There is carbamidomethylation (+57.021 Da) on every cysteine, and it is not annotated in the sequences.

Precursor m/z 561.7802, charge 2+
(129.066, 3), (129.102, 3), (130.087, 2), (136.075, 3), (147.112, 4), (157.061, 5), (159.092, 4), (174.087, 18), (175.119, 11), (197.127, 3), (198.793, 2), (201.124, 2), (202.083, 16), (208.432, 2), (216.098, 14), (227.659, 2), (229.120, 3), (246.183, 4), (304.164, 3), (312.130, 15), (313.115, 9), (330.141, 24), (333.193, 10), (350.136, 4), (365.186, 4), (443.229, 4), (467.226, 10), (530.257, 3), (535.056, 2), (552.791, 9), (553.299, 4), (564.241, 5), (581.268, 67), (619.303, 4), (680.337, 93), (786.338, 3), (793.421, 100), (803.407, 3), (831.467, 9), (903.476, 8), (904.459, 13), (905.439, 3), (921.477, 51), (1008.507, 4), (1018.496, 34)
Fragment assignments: 175.119 (y(1)+) | 304.164 (y(2)+) | 467.226 (y(3)+) | 581.268 (y(4)+) | 680.337 (y(5)+) | 793.421 (y(6)+) | 921.477 (y(7)+) | 1008.507 (y(8)+) | 202.083 (b(2)+) | 330.141 (b(3)+) | 443.229 (b(4)+) | 564.241 (y(4)-NH3+) | 903.476 (y(7)-H2O+) | 904.459 (y(7)-NH3+) | 312.130 (b(3)-H2O+) | 313.115 (b(3)-NH3+) | 174.087 (a(2)+) | 216.098 (int. SQ) | 136.075 (imm Y)
Best hit: NSQLVNYER - very high
Elemental formula: C47H75N15O17; Precursor error: -0.6 ppm; Matched intensity: 78%; Cleavages seen: 8 of 8; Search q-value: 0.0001; Species: Trichoplusia ni; Residues the ladder does not order: none

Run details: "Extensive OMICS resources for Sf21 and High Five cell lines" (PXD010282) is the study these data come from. Organisms in this study: Spodoptera frugiperda and Trichoplusia ni. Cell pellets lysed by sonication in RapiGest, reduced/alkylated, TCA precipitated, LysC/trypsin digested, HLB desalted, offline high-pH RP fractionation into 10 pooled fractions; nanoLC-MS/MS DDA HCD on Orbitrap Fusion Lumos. Conditions of this sample: strain: High Five; material: cells; extract: tryptic peptides, high pH reversed-phase prefractionated; method: MaxQuant Andromeda peak list, HCD FTMS. Proteolytic enzyme: trypsin. The software merged each recognised isotope cluster into one peak at charge 1.